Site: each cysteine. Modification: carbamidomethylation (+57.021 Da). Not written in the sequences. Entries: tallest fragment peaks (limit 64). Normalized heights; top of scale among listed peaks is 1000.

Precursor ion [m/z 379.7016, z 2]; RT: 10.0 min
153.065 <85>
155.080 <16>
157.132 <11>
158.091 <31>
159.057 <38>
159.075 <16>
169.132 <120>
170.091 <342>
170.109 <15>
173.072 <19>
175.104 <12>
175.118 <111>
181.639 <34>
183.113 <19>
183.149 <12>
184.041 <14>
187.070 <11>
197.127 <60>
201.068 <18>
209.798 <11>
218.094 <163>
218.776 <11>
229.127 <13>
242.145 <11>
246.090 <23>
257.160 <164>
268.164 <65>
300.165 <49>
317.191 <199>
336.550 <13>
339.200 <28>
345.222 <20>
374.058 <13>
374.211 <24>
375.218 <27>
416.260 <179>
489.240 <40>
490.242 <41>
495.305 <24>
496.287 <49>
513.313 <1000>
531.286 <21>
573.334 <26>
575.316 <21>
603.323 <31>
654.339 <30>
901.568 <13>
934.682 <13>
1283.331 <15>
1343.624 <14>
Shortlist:
#1 NMPVAAR, probability 95%
Calculated monoisotopic mass: 757.3905 Da; Precursor error: -2.4 ppm; Matched intensity: 68%; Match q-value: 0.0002; Organism: Saccharomyces cerevisiae; Stretches of unproven order: N1-M2
Peak assignments:
153.065 <85> (none)
155.080 <16> (none)
157.132 <11> (none)
158.091 <31> (y1-17)
159.057 <38> (none)
159.075 <16> (none)
169.132 <120> (PV-28 internal)
170.091 <342> (none)
170.109 <15> (none)
173.072 <19> (none)
175.104 <12> (none)
175.118 <111> (y1)
181.639 <34> (none)
183.113 <19> (none)
183.149 <12> (none)
184.041 <14> (none)
187.070 <11> (none)
197.127 <60> (PV internal)
201.068 <18> (none)
209.798 <11> (none)
218.094 <163> (a2)
218.776 <11> (none)
229.127 <13> (y2-17)
242.145 <11> (none)
246.090 <23> (b2)
257.160 <164> (y5^2+)
268.164 <65> (PVA internal)
300.165 <49> (y3-17)
317.191 <199> (y3)
336.550 <13> (none)
339.200 <28> (PVAA internal)
345.222 <20> (none)
374.058 <13> (none)
374.211 <24> (none)
375.218 <27> (none)
416.260 <179> (y4)
489.240 <40> (none)
490.242 <41> (none)
495.305 <24> (none)
496.287 <49> (y5-17)
513.313 <1000> (y5)
531.286 <21> (none)
573.334 <26> (none)
575.316 <21> (none)
603.323 <31> (none)
654.339 <30> (none)
901.568 <13> (none)
934.682 <13> (none)
1283.331 <15> (none)
1343.624 <14> (none)

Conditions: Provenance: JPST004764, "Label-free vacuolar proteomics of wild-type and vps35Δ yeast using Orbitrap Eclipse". Taxon: Saccharomyces cerevisiae. Vacuole isolation from stationary-phase cells; digestion with the Preomics iST kit; label-free DDA on an Orbitrap Eclipse with FAIMS (-45/-65 V); Proteome Discoverer search against UniProt yeast, 1% FDR. Experimental condition: strain: BY4741; material: isolated vacuoles; genotype: wild type; time: stationary phase. Cleavage enzyme: trypsin. Tandem mass spectra were obtained on Orbitrap Eclipse by means of HCD fragmentation.